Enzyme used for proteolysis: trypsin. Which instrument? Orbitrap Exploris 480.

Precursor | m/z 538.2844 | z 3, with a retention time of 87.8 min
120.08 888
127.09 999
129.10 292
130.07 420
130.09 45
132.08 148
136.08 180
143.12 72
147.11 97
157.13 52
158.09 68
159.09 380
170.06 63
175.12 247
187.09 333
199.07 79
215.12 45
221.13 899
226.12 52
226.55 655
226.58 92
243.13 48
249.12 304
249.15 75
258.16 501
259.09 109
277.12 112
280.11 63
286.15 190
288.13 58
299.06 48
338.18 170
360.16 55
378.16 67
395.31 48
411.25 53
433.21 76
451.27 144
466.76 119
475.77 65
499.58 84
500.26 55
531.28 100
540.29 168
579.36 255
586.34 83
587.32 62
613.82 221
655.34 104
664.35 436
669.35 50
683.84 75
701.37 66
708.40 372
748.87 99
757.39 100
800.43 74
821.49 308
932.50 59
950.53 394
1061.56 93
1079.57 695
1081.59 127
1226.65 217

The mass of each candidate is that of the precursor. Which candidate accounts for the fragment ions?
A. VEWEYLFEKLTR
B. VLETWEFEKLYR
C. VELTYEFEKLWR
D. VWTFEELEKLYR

Answer D: VWTFEELEKLYR.

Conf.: 0.99
Labelled peaks: 221.13 [TF-CO internal], 120.08 [imm(F)], 1079.57 [y8], 258.16 [a2], 664.35 [y10++], 950.53 [y7], 159.09 [imm(W)], 708.40 [y5], 821.49 [y6], 249.12 [TF internal], 579.36 [y4], 175.12 [y1], 613.82 [y9++], 1226.65 [y9], 286.15 [b2], 136.08 [imm(Y)], 338.18 [y2], 540.29 [y8++], 451.27 [y3], 466.76 [y7-H2O++], 277.12 [FE internal], 259.09 [EE internal], 655.34 [y10-H2O++], 757.39 [y11++], 748.87 [y11-NH3++], 1061.56 [y8-H2O], 158.09 [y1-NH3], 378.16 [TFE internal], 475.77 [y7++], 288.13 [WT internal], 360.16 [TFE-H2O internal], 411.25 [y6++], 243.13 [EL internal]